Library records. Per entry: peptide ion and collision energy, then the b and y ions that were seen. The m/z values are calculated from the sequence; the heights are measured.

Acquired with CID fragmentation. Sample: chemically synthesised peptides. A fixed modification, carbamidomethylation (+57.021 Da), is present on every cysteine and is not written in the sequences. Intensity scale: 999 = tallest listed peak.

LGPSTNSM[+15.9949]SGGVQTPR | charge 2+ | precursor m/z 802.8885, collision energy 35
268.1656 / 6 (b3+)
272.1717 / 102 (y2+)
355.1976 / 6 (b4+)
373.2194 / 140 (y3+)
401.2143 / 1 (y8++)
456.2453 / 17 (b5+)
501.2780 / 154 (y4+)
518.2480 / 4 (y10++)
570.2882 / 22 (b6+)
575.2695 / 3 (y11++)
600.3464 / 45 (y5+)
625.7933 / 7 (y12++)
657.3203 / 74 (b7+)
657.3679 / 74 (y6+)
669.3093 / 6 (y13++)
714.3893 / 141 (y7+)
717.8357 / 999 (y14++)
746.3464 / 201 (y15++)
891.3876 / 12 (b9+)
948.4091 / 94 (b10+)
948.4567 / 94 (y9+)
1005.4306 / 11 (b11+)
1035.4888 / 180 (y10+)
1104.4990 / 57 (b12+)
1149.5317 / 170 (y11+)
1232.5576 / 106 (b13+)
1250.5793 / 73 (y12+)
1333.6052 / 82 (b14+)
1337.6115 / 19 (y13+)
1430.6581 / 4 (b15+)
1434.6642 / 3 (y14+)
1491.6857 / 1 (y15+)

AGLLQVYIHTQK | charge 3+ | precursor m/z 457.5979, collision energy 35
129.0659 / 1 (b2+)
138.0893 / 1 (y2++)
147.1128 / 3 (y1+)
188.6132 / 1 (y3++)
242.1499 / 113 (b3+)
257.1426 / 6 (y4++)
275.1714 / 5 (y2+)
313.6847 / 7 (y5++)
355.2340 / 73 (b4+)
376.2191 / 13 (y3+)
483.2926 / 18 (b5+)
498.2873 / 3 (b9++)
513.2780 / 18 (y4+)
548.8111 / 7 (b10++)
565.3218 / 999 (y9++)
582.3610 / 17 (b6+)
612.8404 / 11 (b11++)
621.8639 / 212 (y10++)
626.3621 / 15 (y5+)
650.3746 / 209 (y11++)
745.4243 / 6 (b7+)
789.4254 / 21 (y6+)
858.5084 / 2 (b8+)
888.4938 / 16 (y7+)
995.5673 / 1 (b9+)
1016.5524 / 1 (y8+)
1096.6150 / 1 (b10+)
1129.6365 / 1 (y9+)

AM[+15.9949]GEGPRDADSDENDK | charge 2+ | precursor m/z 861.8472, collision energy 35
262.1397 / 2 (y2+)
276.1013 / 3 (b3+)
376.1827 / 14 (y3+)
405.1439 / 4 (b4+)
462.1653 / 2 (b5+)
505.2253 / 42 (y4+)
559.2181 / 1 (b6+)
609.7382 / 1 (b12++)
620.2522 / 8 (y5+)
631.2682 / 1 (y11++)
659.7789 / 40 (y12++)
707.2842 / 85 (y6+)
715.3192 / 7 (b7+)
724.3002 / 6 (y13++)
731.2810 / 2 (b14++)
752.8110 / 36 (y14++)
788.7944 / 33 (b15++)
822.3112 / 31 (y7+)
826.3287 / 4 (y15++)
830.3461 / 999 (b8+)
893.3483 / 32 (y8+)
901.3832 / 3 (b9+)
1008.3752 / 9 (y9+)
1016.4102 / 77 (b10+)
1103.4423 / 3 (b11+)
1218.4691 / 59 (b12+)
1318.5505 / 19 (y12+)
1347.5117 / 12 (b13+)
1461.5547 / 11 (b14+)
1504.6146 / 1 (y14+)
1576.5817 / 10 (b15+)